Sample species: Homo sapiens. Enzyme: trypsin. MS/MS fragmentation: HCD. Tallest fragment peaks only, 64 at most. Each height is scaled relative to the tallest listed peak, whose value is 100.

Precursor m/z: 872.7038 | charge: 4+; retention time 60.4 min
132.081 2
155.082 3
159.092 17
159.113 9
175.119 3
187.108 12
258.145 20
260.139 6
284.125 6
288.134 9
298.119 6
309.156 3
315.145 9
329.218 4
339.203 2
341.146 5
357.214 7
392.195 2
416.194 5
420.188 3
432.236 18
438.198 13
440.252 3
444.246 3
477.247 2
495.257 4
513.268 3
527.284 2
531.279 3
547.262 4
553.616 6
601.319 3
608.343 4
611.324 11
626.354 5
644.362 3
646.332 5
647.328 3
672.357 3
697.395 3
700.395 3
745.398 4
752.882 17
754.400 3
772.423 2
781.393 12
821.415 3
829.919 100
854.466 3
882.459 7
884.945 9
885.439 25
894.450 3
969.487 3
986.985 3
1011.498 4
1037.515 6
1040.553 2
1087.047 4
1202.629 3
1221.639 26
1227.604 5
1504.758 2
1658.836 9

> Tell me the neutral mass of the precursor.
3486.786 Da, obtained as 4 × (m/z − 1.00728).

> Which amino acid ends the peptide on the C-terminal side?
R = arginine.

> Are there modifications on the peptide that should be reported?
Negative.

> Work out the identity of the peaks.
int PG 155.082, imm(W) 159.092, a2+ 159.113, y1+ 175.119, b2+ 187.108, b3+ 258.145, int TW-CO 260.139, int PGE 284.125, int TW 288.134, int PGPG 309.156, int WQ 315.145, a4+ 329.218, b4-H2O+ 339.203, int GPGE 341.146, b4+ 357.214, int TWQ 416.194, y3+ 432.236, int PGPGE 438.198, b5+ 444.246, int PLEH 477.247, b6-H2O+ 513.268, b6+ 531.279, y4+ 547.262, y15+++ 553.616, y10++ 611.324, b7-H2O+ 626.354, b7+ 644.362, y5+ 646.332, b8-H2O+ 697.395, y6+ 745.398, y13++ 752.882, b9+ 772.423, y14++ 781.393, y15++ 829.919, y7+ 882.459, y16-H2O++ 884.945, y16-NH3++ 885.439, y17++ 986.985, y8+ 1011.498, y18++ 1037.515, y19++ 1087.047, b13+ 1202.629, y10+ 1221.639, y13+ 1504.758, y15+ 1658.836

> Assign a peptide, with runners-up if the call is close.
1) SVAVSSIAGSTELLVTWQPGPGEPLEHVVDWAR | 0.99

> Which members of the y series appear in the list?
y1, y3, y4, y5, y6, y7, y8, y10, y13, y14, y15, y17, y18 and y19.

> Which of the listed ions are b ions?
b2, b3, b4, b5, b6, b7, b9 and b13.